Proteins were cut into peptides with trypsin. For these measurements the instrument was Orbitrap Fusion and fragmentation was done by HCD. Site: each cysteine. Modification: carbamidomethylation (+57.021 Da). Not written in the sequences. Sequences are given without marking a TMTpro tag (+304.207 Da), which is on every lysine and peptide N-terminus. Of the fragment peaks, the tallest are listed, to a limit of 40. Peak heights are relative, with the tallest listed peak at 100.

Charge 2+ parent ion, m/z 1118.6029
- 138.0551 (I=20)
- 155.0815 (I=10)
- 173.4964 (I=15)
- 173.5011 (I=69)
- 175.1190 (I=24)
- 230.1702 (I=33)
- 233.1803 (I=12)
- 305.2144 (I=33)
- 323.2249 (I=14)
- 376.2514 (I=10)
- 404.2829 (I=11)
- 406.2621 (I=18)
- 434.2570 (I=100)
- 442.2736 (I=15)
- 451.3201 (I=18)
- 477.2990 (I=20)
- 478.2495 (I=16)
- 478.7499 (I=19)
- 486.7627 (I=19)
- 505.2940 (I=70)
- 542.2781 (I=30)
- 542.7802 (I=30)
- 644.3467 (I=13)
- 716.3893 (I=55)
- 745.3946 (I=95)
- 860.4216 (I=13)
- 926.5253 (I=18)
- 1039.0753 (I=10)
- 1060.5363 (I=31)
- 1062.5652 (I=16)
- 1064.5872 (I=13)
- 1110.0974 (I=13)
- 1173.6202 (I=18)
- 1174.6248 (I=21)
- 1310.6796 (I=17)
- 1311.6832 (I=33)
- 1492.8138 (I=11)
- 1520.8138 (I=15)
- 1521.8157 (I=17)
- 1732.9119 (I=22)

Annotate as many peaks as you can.
175.1190 y1+, 644.3467 y6+, 745.3946 y7+, 860.4216 y8+, 1060.5363 y10+, 1173.6202 y11+, 1310.6796 y12+, 1520.8138 y14+, 434.2570 b1+, 505.2940 b2+, 716.3893 b4+, 926.5253 b6+, 406.2621 a1+, 477.2990 a2+, 1110.0974 precursor-NH3++, 305.2144 whole tag, 1174.6248 y11+ isotope, 1521.8157 y14+ isotope

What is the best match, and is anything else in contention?
EAPNPIHLTVDTGLQNGR
Reliability: confident

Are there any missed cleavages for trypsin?
There are none.

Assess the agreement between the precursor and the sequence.
The theoretical m/z is 1118.6039, which gives an error of -0.9 ppm.

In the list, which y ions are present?
y1, y6, y7, y8, y10, y11, y12 and y14.